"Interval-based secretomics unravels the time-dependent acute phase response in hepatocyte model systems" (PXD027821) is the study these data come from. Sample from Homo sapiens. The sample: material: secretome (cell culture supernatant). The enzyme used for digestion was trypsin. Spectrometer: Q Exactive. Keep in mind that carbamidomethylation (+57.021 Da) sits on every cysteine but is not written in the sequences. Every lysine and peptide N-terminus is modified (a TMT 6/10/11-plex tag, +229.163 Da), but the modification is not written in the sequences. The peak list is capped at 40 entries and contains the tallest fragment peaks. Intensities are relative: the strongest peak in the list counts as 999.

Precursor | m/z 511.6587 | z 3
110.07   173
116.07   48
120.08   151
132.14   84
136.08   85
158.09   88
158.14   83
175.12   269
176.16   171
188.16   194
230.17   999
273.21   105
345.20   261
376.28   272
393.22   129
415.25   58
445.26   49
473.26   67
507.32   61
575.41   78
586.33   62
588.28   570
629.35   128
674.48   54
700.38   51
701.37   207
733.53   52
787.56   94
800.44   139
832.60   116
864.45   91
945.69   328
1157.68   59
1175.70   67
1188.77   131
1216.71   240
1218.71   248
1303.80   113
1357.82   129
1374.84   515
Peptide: DQDIVKK
Posterior probability: 99%
Modifications: only the fixed ones | Chemical formula: C60[13C]12H124N13[15N]3O19 | Calculated mass: 1531.9542 Da | Mass error: +0.0 ppm | Intensity explained: 48% | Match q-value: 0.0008 | From protein: Tumor necrosis factor receptor superfamily member 11B (TNFRSF11B, O00300) | Position in protein: 263-269 | Observed mass: 1531.954 Da | Order not fixed by the main ion series: none
Assigned peaks: 376.28 [y1], 733.53 [y2], 832.60 [y3], 945.69 [y4], 1188.77 [y6], 345.20 [b1], 473.26 [b2], 588.28 [b3], 701.37 [b4], 800.44 [b5], 1157.68 [b6], 445.26 [a2], 230.17 [intact tag]